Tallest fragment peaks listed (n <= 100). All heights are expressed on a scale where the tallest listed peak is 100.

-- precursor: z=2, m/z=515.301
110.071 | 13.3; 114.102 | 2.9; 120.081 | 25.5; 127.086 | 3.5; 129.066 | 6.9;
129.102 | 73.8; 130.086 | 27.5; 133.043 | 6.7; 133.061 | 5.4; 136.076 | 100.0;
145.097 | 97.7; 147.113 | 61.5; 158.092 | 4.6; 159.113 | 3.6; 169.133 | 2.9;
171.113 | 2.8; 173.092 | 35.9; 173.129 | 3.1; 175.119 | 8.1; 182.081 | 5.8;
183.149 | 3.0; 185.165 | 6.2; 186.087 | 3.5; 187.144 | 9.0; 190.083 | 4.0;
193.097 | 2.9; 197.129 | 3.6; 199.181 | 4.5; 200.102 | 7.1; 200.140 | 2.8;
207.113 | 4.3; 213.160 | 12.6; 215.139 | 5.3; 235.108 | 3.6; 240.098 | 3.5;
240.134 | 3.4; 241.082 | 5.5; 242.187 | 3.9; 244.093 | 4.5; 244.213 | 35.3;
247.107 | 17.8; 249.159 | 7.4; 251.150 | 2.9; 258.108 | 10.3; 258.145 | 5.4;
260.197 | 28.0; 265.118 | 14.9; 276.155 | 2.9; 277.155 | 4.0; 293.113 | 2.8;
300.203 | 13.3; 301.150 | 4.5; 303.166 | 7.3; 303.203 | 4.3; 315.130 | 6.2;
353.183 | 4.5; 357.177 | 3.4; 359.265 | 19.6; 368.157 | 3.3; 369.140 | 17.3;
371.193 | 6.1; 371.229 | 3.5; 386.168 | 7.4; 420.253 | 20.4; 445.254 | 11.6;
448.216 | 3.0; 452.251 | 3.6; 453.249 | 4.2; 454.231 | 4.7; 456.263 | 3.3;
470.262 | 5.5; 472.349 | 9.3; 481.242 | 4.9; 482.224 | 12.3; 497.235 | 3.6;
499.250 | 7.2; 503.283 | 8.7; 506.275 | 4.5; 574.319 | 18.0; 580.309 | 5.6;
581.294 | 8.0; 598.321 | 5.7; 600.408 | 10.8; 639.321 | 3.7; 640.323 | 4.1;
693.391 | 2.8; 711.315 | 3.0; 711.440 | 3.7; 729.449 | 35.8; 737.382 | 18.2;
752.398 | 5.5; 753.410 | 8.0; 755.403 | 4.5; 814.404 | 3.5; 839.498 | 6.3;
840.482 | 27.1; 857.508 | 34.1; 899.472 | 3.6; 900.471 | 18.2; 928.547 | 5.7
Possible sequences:
* TAQEQIVLK (0.99)
Modified residues: none; Chemical formula: C45H80N12O15; Calculated monoisotopic mass: 1028.5866 Da; Share of listed intensity explained: 47%; Bonds covered: 8 of 8; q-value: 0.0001; Order not fixed by the main ion series: none
Fragment ions: y1 = 147.11; y2 = 260.20; y3 = 359.27; y4 = 472.35; y5 = 600.41; y6 = 729.45; y7 = 857.51; y8 = 928.55; b2 = 173.09; b3 = 301.15; y1-18 = 129.10; y1-17 = 130.09; y2-18 = 242.19; y6-18 = 711.44; y7-18 = 839.50; y7-17 = 840.48; y7-18^2 = 420.25; y8-17^2 = 456.26; b7-18 = 752.40; a2 = 145.10; internal-EQI-18 = 353.18; internal-QEQ-18 = 368.16; internal-EQI = 371.19; internal-QEQ = 386.17; internal-EQIV = 470.26; internal-QEQI = 499.25

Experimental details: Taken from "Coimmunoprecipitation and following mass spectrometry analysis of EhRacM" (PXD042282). This sample is of Entamoeba histolytica HM-1:IMSS origin. The sample: strain: HM-1:IMSS; material: trophozoites; genotype: empty vector (pEhEx-HA mock); treatment: DSP crosslinking; medium: BIS medium; extract: anti-HA co-immunoprecipitation eluate. Cleaved with trypsin. Acquisition instrument: Orbitrap Fusion Lumos.